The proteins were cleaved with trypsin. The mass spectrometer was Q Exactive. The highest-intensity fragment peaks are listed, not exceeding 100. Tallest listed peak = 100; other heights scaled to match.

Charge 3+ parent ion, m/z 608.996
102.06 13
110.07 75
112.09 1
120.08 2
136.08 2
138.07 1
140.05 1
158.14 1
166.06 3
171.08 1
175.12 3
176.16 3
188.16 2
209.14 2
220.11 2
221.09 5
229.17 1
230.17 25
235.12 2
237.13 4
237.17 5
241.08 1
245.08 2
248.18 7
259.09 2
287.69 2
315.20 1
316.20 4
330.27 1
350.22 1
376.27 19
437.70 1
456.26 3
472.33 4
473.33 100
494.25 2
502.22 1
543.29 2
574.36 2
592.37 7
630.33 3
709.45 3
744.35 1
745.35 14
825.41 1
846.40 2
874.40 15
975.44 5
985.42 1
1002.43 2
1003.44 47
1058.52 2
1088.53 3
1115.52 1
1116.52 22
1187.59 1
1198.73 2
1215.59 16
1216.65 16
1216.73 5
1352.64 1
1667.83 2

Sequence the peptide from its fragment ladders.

A neutral mass of 1823.966 Da follows from the precursor at m/z 608.996 with charge 3+.

Series: y; read from: C-terminus; start: water plus a proton (19.018):
y1 376.27: +357.25 = K(+229.16)
y2 473.33: +97.06 = P
y4 709.45: +236.12 = a gap that fits H + V (order open)
Whole peptide (MH+) minus the last y ion: 1115.52 = a stretch of undetermined residues

For the b series, read from the N-terminus and start from a proton (1.007):
b2 456.26: +455.25 = a gap that fits E + P, after taking off the terminal +229.16 (order open)
b3 543.29: +87.03 = S
b4 630.33: +87.04 = S
b5 745.35: +115.02 = D
b6 874.40: +129.05 = E
b7 1003.44: +129.04 = E
b8 1116.52: +113.08 = L/I
b9 1215.59: +99.07 = V
b10 1352.64: +137.05 = H
How far from the last b ion to MH+ minus water? 454.32 = a gap that fits K(+229.16) + P (order open)

These steps get as far as [455.25]SSDEELVHPK[TMT6plex], leaving the gaps open. Any L could be I.

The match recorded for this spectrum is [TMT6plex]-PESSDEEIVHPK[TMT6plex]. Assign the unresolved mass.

- [TMT6plex]-PE: calculated 455.258, observed 455.25
Its calculated mass is 1823.967 Da, and the precursor gives 1823.966.

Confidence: almost certain
Labelled peaks: y1 at 376.27 | y2 at 473.33 | y2^2 at 237.17 | y4 at 709.45 | b2 at 456.26 | b3 at 543.29 | b4 at 630.33 | b5 at 745.35 | b6 at 874.40 | b7 at 1003.44 | b8 at 1116.52 | b9 at 1215.59 | b10 at 1352.64 | y3-H2O at 592.37 | b7-H2O at 985.42 | a6 at 846.40 | a7 at 975.44 | a8 at 1088.53 | int VH-CO at 209.14 | int HP at 235.12 | int VH at 237.13 | int EE-H2O at 241.08 | int DE at 245.08 | int EE at 259.09 | int IVH at 350.22 | immonium E at 102.06 | immonium H at 110.07 | whole tag at 230.17